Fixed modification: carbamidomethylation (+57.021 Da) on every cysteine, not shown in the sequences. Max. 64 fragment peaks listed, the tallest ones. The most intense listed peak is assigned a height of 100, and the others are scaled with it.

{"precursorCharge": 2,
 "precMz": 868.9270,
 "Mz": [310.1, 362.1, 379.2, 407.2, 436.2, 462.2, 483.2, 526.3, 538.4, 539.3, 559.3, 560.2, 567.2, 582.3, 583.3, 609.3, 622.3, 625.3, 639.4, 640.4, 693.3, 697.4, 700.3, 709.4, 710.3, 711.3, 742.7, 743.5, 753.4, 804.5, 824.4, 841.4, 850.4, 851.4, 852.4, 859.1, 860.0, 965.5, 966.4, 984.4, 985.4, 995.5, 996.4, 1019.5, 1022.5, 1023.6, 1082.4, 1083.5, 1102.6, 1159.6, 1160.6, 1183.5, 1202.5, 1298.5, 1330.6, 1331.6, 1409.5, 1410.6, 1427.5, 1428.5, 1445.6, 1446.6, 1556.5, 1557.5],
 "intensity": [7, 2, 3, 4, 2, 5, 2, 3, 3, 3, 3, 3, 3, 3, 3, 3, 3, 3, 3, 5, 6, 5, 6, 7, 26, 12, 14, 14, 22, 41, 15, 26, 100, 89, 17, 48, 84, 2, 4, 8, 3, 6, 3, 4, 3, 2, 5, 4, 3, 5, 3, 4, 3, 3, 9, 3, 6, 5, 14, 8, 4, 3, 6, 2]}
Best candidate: ER[Label:13C(6)]DFTSLENTVEER[Label:13C(6)]
Match confidence: confident
Mods: a heavy SILAC label on R2 and a heavy SILAC label on R14 | Monoisotopic mass: 1735.8416 Da | Intensity explained: 36% | Bonds covered: 12 of 13 | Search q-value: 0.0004 | Protein match: Cytoskeleton-associated protein 4 (CKAP4, Q07065) | Residues: 227-240 | Organism: Homo sapiens | Observed mass: 1735.839 Da
What each peak is:
310.1 y2
538.4 y4
639.4 y5
753.4 y6
995.5 y8
1082.4 y9
1183.5 y10
1330.6 y11
1445.6 y12
804.5 y13++
407.2 b3
984.4 b8
1298.5 b11
1427.5 b12
1556.5 b13
622.3 y5-NH3
966.4 b8-H2O
1409.5 b12-H2O
379.2 a3
526.3 a4
860.0 precursor-H2O++
985.4 b8 13C
996.4 y8 13C
1083.5 y9 13C
1331.6 y11 13C
1446.6 y12 13C
1557.5 b13 13C

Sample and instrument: The sample under study is from Homo sapiens. Sample conditions: strain: 293T; material: cell lysate; extract: streptavidin affinity purification. Digestion was done with trypsin. Source instrument: LTQ Orbitrap Velos. Fragment masses are of low resolution, good to about 0.5 m/z.